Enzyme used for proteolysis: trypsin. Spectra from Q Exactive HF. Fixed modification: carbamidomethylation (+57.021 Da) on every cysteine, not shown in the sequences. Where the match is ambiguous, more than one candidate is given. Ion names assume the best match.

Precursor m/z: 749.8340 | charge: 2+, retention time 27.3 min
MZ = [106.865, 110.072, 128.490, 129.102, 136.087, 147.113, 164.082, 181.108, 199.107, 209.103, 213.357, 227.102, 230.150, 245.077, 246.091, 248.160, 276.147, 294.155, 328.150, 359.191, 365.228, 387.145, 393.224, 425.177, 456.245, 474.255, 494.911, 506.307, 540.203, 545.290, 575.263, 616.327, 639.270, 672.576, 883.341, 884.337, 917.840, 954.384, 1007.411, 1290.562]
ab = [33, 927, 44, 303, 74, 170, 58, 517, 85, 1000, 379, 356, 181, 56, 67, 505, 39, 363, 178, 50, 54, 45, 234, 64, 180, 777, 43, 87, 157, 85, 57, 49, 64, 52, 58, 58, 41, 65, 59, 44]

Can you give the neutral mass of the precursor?
The neutral mass is 1497.653 Da, from (m/z − 1.00728) × 2.

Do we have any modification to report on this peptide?
Nope.

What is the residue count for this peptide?
Residues: 14.

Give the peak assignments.
110.072 is imm(H); 129.102 is y1-H2O; 147.113 is y1; 181.108 is a2; 199.107 is int. PE-CO; 209.103 is b2; 227.102 is int. PE; 230.150 is y2-H2O; 245.077 is int. ED; 248.160 is y2; 328.150 is int. PET; 359.191 is y3-H2O; 425.177 is b4; 456.245 is y4-H2O; 474.255 is y4; 540.203 is b5; 545.290 is y5; 616.327 is y6; 639.270 is b6; 883.341 is b8; 884.337 is b8 isotope; 954.384 is b9; 1007.411 is b10-H2O; 1290.562 is y12

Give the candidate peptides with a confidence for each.
HATDDVEDAAPETK, confident

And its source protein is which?
30 kDa heat shock protein (HSP30, P25619), residues 289 to 302.

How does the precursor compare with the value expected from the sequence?
Theoretical m/z 749.8364; mass error -3.3 ppm.

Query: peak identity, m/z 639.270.
At m/z 639.270 the ion is b6, which denotes the first 6 residues (HATDDV), charge 1+.

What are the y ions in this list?
y1, y2, y4, y5, y6 and y12.